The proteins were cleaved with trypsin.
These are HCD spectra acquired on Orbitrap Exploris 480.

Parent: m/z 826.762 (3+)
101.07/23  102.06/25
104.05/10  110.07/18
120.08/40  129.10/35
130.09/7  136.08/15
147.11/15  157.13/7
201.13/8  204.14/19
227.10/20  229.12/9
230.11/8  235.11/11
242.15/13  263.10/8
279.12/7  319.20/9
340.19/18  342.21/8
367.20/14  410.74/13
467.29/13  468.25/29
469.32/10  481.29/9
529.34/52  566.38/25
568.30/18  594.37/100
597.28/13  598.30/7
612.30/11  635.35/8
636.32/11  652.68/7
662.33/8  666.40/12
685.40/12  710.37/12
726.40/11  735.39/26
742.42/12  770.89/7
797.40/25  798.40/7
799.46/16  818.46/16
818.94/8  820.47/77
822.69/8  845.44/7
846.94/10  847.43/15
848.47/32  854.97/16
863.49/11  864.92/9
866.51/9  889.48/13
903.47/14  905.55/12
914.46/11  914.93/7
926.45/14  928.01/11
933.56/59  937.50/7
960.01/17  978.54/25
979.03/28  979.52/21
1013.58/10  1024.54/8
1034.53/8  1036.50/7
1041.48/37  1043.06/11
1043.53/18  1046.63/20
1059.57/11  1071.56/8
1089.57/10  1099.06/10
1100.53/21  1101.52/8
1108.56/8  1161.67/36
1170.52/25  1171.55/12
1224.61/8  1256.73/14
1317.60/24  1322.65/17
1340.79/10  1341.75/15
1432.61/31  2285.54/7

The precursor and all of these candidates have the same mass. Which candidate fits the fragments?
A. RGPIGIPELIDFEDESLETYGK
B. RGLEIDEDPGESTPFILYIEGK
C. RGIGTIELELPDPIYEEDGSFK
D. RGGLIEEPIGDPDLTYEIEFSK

A fits best.

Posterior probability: 99%
Matched peaks: {"102.06": "immonium E", "120.08": "immonium F", "129.10": "y1-18", "130.09": "y1-17", "136.08": "immonium Y", "147.11": "y1", "204.14": "y2", "340.19": "internal-IPE", "342.21": "internal-LID", "367.20": "y3", "410.74": "b8^2", "467.29": "b9^2", "468.25": "y4", "481.29": "b5", "566.38": "a6", "568.30": "internal-PELID", "594.37": "b6", "597.28": "y5", "710.37": "y6", "797.40": "y7", "820.47": "b8", "926.45": "y8", "933.56": "b9", "1041.48": "y9", "1046.63": "b10", "1161.67": "b11", "1170.52": "y10", "1317.60": "y11", "1432.61": "y12"}
Another precursor seems to contribute: LQEHQVLMEDVQKGGLLQETEQDLLDKFSLHPLATK (5+, m/z 827.04): b2 242.15, y3 319.20, y5 529.34, y6 666.40, b7 848.47, y8 866.51, b8 979.52, b11 1322.65